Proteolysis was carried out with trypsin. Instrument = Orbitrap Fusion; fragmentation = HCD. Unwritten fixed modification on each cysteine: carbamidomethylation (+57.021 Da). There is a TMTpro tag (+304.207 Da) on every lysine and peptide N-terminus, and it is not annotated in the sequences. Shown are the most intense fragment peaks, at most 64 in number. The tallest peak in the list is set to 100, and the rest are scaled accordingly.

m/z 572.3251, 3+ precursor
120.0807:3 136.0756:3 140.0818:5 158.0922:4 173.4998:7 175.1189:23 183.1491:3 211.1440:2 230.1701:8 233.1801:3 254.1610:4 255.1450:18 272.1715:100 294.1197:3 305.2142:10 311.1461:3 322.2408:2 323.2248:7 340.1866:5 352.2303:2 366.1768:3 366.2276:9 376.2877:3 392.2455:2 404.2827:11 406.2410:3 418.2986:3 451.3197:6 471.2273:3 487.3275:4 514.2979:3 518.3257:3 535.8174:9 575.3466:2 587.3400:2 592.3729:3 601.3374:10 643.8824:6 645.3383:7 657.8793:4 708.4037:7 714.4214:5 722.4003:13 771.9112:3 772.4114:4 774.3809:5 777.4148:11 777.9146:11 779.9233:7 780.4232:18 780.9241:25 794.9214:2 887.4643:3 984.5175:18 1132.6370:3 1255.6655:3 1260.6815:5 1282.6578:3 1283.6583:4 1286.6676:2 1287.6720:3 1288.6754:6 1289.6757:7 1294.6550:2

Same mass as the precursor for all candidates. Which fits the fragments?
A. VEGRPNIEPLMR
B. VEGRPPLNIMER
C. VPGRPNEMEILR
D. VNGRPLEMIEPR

D, peptide VNGRPLEMIEPR.

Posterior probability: 99%
Peak labels: 175.1189 y1+, 272.1715 y2+, 514.2979 y4+, 645.3383 y5+, 774.3809 y6+, 887.4643 y7+, 984.5175 y8+, 404.2827 b1+, 518.3257 b2+, 575.3466 b3+, 366.2276 b4++, 535.8174 b7++, 601.3374 b8++, 657.8793 b9++, 722.4003 b10++, 158.0922 y1-NH3+, 254.1610 y2-H2O+, 255.1450 y2-NH3+, 1294.6550 y11-NH3+, 714.4214 b4-NH3+, 406.2410 b5-NH3++, 376.2877 a1+, 183.1491 int(PL-CO), 211.1440 int(PL), 340.1866 int(PLE), 471.2273 int(PLEM), 305.2142 cleaved tag